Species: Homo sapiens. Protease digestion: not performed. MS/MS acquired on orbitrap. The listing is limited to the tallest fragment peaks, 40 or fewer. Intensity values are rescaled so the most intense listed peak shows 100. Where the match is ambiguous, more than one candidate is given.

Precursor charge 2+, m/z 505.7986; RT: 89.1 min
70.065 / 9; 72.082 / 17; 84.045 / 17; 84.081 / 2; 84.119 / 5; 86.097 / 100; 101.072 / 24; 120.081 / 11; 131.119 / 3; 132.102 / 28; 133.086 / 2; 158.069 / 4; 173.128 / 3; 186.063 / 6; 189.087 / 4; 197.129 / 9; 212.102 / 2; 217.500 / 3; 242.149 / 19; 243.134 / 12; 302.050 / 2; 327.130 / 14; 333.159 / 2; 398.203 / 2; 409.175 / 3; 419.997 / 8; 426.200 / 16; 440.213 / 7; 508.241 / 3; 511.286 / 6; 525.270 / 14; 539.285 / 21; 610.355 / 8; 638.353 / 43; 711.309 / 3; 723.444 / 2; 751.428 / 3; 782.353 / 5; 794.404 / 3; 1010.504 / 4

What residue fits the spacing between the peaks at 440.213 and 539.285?
The residue matching the gap of 99.072 is valine (V), residue mass 99.068.

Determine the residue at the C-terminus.
Leucine or isoleucine, written L/I.

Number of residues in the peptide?
9 residues in total.

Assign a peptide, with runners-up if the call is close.
LPNDVVLQI [99%]

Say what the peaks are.
132.102 → y1
440.213 → b4
539.285 → b5
638.353 → b6
242.149 → y2-H2O
243.134 → y2-NH3
511.286 → a5
610.355 → a6
212.102 → internal-PN
327.130 → internal-PND
426.200 → internal-PNDV
525.270 → internal-PNDVV
70.065 → immonium P
72.082 → immonium V
84.045 → immonium Q-NH3
86.097 → immonium L/I
101.072 → immonium Q

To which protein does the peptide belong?
RalBP1-associated Eps domain-containing protein 1 (REPS1, Q96D71), residues 44 to 52.